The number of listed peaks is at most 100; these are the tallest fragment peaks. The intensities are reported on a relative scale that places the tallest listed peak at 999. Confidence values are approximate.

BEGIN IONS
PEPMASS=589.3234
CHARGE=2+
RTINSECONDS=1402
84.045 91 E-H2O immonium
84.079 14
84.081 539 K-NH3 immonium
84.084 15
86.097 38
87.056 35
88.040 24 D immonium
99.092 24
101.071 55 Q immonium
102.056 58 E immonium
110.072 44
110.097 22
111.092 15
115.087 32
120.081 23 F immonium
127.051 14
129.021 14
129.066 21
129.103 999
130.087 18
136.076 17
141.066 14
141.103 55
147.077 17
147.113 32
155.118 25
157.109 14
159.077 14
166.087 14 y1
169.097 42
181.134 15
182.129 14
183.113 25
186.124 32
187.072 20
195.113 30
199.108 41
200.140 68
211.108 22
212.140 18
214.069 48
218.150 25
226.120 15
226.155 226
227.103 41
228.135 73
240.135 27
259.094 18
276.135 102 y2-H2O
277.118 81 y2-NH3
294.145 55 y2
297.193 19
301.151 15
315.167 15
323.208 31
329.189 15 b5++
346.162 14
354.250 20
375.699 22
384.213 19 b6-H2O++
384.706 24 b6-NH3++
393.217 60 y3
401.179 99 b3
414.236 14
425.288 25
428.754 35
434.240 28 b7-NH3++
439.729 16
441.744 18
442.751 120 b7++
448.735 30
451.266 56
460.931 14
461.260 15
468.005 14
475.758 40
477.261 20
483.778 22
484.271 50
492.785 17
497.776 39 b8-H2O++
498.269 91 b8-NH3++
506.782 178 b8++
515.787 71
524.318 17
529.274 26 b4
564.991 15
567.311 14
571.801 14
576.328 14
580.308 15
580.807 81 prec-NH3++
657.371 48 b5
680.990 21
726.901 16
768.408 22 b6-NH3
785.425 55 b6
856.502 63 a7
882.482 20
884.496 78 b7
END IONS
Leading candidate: REDKKQVQF
Confidence: firm, 99%
Modifications: none; Bond coverage: 6 of 8; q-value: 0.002; Protein's organism: Homo sapiens; Observed mass: 1176.632 Da; Order not fixed by the main ion series: R1-D3

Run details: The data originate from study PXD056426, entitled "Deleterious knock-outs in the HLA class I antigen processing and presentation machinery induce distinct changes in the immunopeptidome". The sample was sourced from Homo sapiens. Recorded for this sample: strain: HAP1; material: cultured cells; extract: HLA class I immunopeptides (W6/32 immunoprecipitation). Undigested sample; no protease applied. Acquired on Q Exactive HF with HCD.